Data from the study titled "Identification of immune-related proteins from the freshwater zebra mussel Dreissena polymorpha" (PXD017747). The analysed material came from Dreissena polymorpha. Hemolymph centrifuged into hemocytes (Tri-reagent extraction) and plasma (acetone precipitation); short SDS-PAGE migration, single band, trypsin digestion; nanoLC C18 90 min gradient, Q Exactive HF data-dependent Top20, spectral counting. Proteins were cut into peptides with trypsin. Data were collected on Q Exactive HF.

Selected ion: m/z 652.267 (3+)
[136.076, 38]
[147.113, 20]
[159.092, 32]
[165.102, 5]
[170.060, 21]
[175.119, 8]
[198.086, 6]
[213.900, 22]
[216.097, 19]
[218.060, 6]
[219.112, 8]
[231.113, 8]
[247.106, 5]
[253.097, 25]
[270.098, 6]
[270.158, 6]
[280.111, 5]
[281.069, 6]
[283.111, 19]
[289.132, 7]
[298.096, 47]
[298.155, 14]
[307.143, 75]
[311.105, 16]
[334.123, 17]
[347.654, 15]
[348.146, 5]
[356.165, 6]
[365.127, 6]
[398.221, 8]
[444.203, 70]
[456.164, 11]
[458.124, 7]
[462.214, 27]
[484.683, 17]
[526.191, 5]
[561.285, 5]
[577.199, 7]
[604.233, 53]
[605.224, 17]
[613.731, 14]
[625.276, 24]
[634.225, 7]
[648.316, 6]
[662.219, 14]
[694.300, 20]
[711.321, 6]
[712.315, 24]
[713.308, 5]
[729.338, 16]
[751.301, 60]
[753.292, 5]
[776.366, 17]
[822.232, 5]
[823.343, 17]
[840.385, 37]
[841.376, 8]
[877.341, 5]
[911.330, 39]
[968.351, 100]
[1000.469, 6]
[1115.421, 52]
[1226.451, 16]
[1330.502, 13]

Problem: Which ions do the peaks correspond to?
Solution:
ion	m/z
Imm-Y	136.076
y1	147.113
Imm-W	159.092
internal-SQ-H2O	198.086
internal-SQ	216.097
internal-GC(cam)	218.060
internal-M(ox)Y-CO	283.111
y2-H2O	289.132
internal-C(cam)H	298.096
b2-NH3	298.155
y2	307.143
internal-M(ox)Y	311.105
internal-WM(ox)	334.123
b5-H2O(2+)	347.654
b5-NH3(2+)	348.146
internal-FGC(cam)	365.127
b3-CH4SO	398.221
y3	444.203
y6(2+)	456.164
internal-C(cam)HC(cam)	458.124
b3	462.214
y7(2+)	484.683
b4-CH4SO	561.285
y4	604.233
y9-NH3(2+)	613.731
b4	625.276
b5-CH4SO	648.316
b5-H2O	694.300
b5	712.315
y5	751.301
b6-NH3	823.343
y6	911.330
y7	968.351
y8	1115.421
y9-NH3	1226.451
y10	1330.502

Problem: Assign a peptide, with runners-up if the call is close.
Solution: KWM(ox)YSQFGC(cam)FC(cam)HC(cam)K (confidence 0.99)

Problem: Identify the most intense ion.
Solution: What appears at m/z 968.351 is y7, namely the last 7 residues (GCFCHCK), charge 1+.

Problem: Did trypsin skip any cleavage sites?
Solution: 1, C-terminal to K1.

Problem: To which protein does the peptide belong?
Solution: Sushi domain-containing protein (DPMN_104930, A0A9D4HCE4), residues 251 to 264 (other genes whose proteins hold it: 3).

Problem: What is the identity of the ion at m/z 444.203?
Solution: The peak at m/z 444.203 belongs to y3, i.e. the last 3 residues (HCK), charge 1+.